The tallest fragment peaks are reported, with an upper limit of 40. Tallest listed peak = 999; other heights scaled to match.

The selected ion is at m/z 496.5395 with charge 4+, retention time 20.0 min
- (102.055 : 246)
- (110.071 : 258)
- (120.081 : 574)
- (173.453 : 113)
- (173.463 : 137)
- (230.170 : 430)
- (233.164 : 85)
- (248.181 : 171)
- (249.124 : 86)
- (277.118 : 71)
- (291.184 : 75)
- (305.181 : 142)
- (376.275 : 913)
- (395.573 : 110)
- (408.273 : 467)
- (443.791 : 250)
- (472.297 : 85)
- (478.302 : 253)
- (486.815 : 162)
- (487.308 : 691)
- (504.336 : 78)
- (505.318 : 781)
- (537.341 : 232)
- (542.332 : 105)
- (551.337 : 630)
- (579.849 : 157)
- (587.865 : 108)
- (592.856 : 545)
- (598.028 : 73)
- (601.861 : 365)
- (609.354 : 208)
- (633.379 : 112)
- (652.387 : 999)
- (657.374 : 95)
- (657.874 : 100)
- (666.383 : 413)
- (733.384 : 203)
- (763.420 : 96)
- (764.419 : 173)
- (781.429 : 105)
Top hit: (tmt)-K(tmt)IDASQTEFEK(tmt)
Assignment confidence: 99%
Other contenders: none
Mods: a TMT 6/10/11-plex tag on the N-terminus, a TMT 6/10/11-plex tag on K1 and a TMT 6/10/11-plex tag on K11 | Monoisotopic mass: 1982.1293 Da | Mass error: -0.2 ppm | Explained intensity: 75% | Bond coverage: 8 of 10 | Source protein: Protein transport protein Sec31A (SEC31A, O94979) | Protein positions: 461-471 | Organism: Homo sapiens | Neutral mass: 1982.129 Da
Identified fragments: imm. E (102.06), imm. F (120.08), tag ion (230.17), EF-CO internal (249.12), EF internal (277.12), y1 (376.28), b3^2 (408.27), b4^2 (443.79), b5-H2O^2 (478.30), b5^2 (487.31), y2 (505.32), b6-H2O^2 (542.33), b6^2 (551.34), b7-H2O^2 (592.86), b7^2 (601.86), y3 (652.39), b8-H2O^2 (657.37), b8-NH3^2 (657.87), b8^2 (666.38), y4-H2O (763.42), y4 (781.43)

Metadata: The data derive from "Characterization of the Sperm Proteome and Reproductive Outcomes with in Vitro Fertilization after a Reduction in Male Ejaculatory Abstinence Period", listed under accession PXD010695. Source organism: Homo sapiens. Sample details: material: sperm from semen; clinical group: normal. The digest was prepared with trypsin. Note that the data were acquired on Orbitrap Fusion with HCD fragmentation.